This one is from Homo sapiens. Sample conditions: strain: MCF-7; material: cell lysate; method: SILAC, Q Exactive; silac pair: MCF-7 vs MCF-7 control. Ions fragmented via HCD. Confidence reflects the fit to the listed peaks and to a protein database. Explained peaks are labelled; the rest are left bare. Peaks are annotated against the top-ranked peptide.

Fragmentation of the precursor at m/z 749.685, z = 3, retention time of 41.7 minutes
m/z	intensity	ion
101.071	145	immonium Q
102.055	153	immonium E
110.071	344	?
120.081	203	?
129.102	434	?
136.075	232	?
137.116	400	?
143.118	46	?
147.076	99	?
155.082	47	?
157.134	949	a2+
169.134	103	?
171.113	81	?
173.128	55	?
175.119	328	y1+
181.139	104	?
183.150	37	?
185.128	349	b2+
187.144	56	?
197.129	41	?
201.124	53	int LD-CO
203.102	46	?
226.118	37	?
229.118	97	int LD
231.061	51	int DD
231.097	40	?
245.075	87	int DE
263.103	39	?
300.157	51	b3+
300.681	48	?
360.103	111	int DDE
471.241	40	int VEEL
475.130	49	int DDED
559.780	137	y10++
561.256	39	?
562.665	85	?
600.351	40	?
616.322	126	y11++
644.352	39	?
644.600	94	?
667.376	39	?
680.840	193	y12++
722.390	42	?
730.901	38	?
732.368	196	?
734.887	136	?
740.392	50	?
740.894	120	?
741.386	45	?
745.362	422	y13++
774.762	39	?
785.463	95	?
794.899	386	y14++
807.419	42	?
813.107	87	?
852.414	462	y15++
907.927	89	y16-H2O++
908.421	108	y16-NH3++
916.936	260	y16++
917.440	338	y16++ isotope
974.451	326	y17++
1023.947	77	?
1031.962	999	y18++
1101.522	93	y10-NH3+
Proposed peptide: ALDDEDVEELTASQREAAER
Confidence: 0.99
Modifications: none
Molecular formula: C90H147N27O40
Intensity explained: 63%
Protein match: DNA replication licensing factor MCM2 (MCM2, P49736)
Species: Homo sapiens
Neutral mass: 2246.033 Da
Residues the ladder does not order: A1-L2, T11-E19